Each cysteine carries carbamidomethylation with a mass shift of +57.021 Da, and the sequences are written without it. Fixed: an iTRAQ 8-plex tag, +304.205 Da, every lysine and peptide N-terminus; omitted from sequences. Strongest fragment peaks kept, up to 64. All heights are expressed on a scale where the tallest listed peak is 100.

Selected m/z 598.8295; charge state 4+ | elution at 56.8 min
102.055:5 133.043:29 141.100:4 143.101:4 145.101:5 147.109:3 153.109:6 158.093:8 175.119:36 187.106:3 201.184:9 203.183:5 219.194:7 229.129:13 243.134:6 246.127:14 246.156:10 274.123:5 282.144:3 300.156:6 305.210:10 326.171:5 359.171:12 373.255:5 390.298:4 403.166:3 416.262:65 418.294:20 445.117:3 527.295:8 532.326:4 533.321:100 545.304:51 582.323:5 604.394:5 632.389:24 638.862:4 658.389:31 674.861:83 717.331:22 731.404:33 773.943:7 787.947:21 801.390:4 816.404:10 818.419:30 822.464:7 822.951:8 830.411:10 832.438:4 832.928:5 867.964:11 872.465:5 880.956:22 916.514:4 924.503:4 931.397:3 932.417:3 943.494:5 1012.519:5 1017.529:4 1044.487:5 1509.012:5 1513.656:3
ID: IDVPANRYDLLCLEGLAR 99%
Modified residues: only the fixed ones; Error: +0.1 ppm; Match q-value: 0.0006; Protein match: Phenylalanine--tRNA ligase beta subunit (Farsb, Q68FT7); Protein positions: 65-82
Peaks accounted for: imm(E) 102.06 | imm(C(cam)) 133.04 | y1-17 158.09 | y1 175.12 | y2-17 229.13 | int. LE 243.13 | int. LC-28 246.13 | y2 246.16 | int. LC 274.12 | int. LEG-18 282.14 | int. LEG 300.16 | tag ion 305.21 | a1 390.30 | int. CLE 403.17 | y4 416.26 | b1 418.29 | y5-18 527.30 | b2 533.32 | y5 545.30 | a3 604.39 | b3 632.39 | y6 658.39 | b9(2+) 674.86 | int. PANRYD 717.33 | b10(2+) 731.40 | b11(2+) 787.95 | y7-17 801.39 | y7 818.42 | y14(2+) 832.44 | y14(2+) iso1 832.93 | b12(2+) 867.96 | y15(2+) 880.96 | b13(2+) 924.50 | b15(2+) 1017.53

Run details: Biological source: Rattus rattus. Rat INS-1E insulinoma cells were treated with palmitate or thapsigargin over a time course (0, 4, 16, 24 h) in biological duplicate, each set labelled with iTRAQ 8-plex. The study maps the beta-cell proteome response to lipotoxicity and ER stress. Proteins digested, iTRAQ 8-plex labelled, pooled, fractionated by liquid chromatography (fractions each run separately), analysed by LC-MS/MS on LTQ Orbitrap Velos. The sample: material: INS-1E insulinoma cells; strain: INS-1E. Protease for the digest: trypsin. The instrument was LTQ Orbitrap Velos, and the fragmentation method was HCD.